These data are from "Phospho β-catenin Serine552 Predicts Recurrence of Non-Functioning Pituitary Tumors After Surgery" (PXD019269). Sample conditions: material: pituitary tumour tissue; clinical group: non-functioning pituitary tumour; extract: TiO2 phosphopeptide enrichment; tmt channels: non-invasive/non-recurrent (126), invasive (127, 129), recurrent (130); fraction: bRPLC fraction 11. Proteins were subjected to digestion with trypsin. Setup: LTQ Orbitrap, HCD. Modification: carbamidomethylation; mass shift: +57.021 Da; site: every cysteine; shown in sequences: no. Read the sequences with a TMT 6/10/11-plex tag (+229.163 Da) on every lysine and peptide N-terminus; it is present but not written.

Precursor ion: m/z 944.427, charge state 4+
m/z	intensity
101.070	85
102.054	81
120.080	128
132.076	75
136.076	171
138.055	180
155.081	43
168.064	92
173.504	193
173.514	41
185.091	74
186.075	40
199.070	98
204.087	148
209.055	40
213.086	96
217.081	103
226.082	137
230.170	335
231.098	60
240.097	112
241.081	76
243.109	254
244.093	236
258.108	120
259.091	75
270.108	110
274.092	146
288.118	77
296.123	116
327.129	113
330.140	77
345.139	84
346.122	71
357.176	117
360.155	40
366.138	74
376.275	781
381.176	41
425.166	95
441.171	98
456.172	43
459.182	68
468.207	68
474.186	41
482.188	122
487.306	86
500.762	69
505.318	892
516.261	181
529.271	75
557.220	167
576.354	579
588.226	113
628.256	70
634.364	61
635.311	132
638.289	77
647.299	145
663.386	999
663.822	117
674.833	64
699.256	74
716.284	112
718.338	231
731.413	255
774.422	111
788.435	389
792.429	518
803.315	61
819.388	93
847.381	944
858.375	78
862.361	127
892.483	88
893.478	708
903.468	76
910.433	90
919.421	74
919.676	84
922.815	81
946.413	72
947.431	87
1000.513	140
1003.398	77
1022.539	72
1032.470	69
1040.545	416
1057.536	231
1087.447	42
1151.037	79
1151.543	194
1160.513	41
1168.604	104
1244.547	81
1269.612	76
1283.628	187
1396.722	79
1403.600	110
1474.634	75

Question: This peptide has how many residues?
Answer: Residue count: 35.

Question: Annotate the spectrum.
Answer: y1 +K = 376.275; y2 +E = 505.318; y3 +E = 634.364; y4 +P = 731.413; y5 +G = 788.435; y6 +D = 903.468; y7 +P = 1000.513; y7++ = 500.762; y8 +G = 1057.536; y8++ = 529.271; y10 +PD = 1269.612; y10++ = 635.311; y11++ +G = 663.822; y21++ = 1151.037; b4 = 516.261; b5 +M = 647.299; b6 +A = 718.338; b7 +E = 847.381; b10 +PSE = 1160.513; b13 +AGD = 1403.600; b14 +A = 1474.634; y2-H2O = 487.306; a7 = 819.388; EAG-H2O internal = 240.097; AGD internal = 244.093; EAG internal = 258.108; DGP internal = 270.108; SEA internal = 288.118; GPDG internal = 327.129; SEAG internal = 345.139; GELG internal = 357.176; DAPP internal = 381.176; PPDD internal = 425.166; PPDDG internal = 482.188; PSEAGD internal = 557.220; Imm-E = 102.054; whole tag = 230.170; y21++ isotope = 1151.543

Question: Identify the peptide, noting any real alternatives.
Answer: GGGDMAEPSEAGDAPPDDGPPGELGPDGPDGPEEK
Confidence in the match: 99%